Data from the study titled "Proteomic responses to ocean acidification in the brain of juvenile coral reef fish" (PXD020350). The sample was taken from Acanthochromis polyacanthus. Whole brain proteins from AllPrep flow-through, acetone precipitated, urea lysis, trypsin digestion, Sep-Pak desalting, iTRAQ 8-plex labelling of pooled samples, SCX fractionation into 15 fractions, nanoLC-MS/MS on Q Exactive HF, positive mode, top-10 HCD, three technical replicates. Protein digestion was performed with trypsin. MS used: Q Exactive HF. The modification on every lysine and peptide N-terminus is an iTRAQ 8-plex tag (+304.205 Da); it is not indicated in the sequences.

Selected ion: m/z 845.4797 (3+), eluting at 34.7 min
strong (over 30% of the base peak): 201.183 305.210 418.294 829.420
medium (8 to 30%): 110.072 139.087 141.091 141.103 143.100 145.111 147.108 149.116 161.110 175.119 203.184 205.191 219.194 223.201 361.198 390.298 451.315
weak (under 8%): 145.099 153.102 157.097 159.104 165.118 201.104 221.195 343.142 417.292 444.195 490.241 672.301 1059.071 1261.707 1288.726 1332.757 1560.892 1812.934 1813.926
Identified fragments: 175.12 -> y1 | 343.14 -> int(PMN) | 361.20 -> y2 | 390.30 -> a1 | 418.29 -> b1 | 490.24 -> y3 | 672.30 -> int(PMNTLD) | 829.42 -> y6 | 1059.07 -> y15 2+ | 1332.76 -> y8
Proposed peptides: {"IPMNTLDLAKPIEEWR": "99%"}
Modifications: only the fixed ones; Monoisotopic mass: 2533.4188 Da; Matched intensity: 39%; Bond coverage: 6 of 15; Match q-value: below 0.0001; Observed mass: 2533.417 Da; Stretches of unproven order: P2-L8, A9-K10, P11-E13